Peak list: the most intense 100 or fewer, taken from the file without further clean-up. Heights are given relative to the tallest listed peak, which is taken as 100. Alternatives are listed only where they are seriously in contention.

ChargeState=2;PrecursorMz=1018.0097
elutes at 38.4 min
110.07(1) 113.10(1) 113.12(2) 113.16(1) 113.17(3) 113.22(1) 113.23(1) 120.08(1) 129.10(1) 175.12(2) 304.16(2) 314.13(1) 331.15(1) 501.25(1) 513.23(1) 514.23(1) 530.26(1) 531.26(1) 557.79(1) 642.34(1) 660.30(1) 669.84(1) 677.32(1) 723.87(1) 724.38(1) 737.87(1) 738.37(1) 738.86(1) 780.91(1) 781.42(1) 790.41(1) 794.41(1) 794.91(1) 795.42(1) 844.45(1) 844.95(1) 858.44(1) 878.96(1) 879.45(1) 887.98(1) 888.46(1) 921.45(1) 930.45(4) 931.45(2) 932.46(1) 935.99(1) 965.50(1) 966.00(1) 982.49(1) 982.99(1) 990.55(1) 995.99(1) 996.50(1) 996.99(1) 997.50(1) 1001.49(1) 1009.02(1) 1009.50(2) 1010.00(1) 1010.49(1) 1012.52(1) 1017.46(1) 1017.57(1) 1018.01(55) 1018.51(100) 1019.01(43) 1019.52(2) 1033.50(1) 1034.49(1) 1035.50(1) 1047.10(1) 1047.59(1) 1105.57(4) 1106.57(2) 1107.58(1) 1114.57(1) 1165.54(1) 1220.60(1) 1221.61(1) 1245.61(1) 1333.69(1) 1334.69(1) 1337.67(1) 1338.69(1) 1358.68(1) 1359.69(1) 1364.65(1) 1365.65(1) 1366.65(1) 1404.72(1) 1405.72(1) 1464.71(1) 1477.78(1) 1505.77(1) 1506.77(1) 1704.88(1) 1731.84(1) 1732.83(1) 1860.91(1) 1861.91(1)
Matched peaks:
m/z 175.12: y1+ +R
m/z 304.16: y2+ +E
m/z 530.26: y4+ +PE
m/z 677.32: y5+ +F
m/z 790.41: y6+ +I
m/z 921.45: y7+ +M
m/z 1105.57: y9+ +AL
m/z 1220.60: y10+ +D
m/z 1333.69: y11+ +L
m/z 1404.72: y12+ +A
m/z 738.37: y13++ +A
m/z 1704.88: y15+ +TQ
m/z 331.15: b2+ +C[Propionamide]R
m/z 930.45: b8+
m/z 1001.49: b9+ +A
m/z 501.25: b9++
m/z 1114.57: b10+ +L
m/z 557.79: b10++
m/z 1245.61: b11+ +M
m/z 1358.68: b12+ +I
m/z 1505.77: b13+ +F
m/z 1731.84: b15+ +PE
m/z 1860.91: b16+ +E
m/z 513.23: y4-NH3+
m/z 660.30: y5-NH3+
m/z 314.13: b2-NH3+
m/z 1477.78: a13+
m/z 1009.02: p-H2O++
m/z 1009.50: p-NH3++
m/z 1018.01: p++
m/z 120.08: F immonium
m/z 514.23: y4-NH3+ isotope
m/z 531.26: y4+ isotope
m/z 931.45: b8+ isotope
m/z 1010.00: p-NH3++ isotope
m/z 1018.51: p++ isotope
m/z 1019.01: p++ 2nd isotope
m/z 1019.52: p++ 3rd isotope
m/z 1106.57: y9+ isotope
m/z 1107.58: y9+ 2nd isotope
m/z 1221.61: y10+ isotope
m/z 1334.69: y11+ isotope
m/z 1359.69: b12+ isotope
m/z 1405.72: y12+ isotope
m/z 1506.77: b13+ isotope
m/z 1732.83: b15+ isotope
m/z 1861.91: b16+ isotope
Candidate: C[Propionamide]RTQAALDALMIFPEER
Est. probability: 0.75
Other possibilities: something else [0.25]
Precursor neutral mass: 2034.005 Da

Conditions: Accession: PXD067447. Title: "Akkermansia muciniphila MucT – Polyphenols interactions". Material from Akkermansia muciniphila ATCC BAA-835 was analysed. Recorded for this sample: strain: MucT (ATCC BAA-835); material: cells; medium: basal medium; treatment: vehicle control; time: 12 h. Protease for the digest: trypsin. Spectra from Orbitrap Exploris 480, fragmentation method HCD.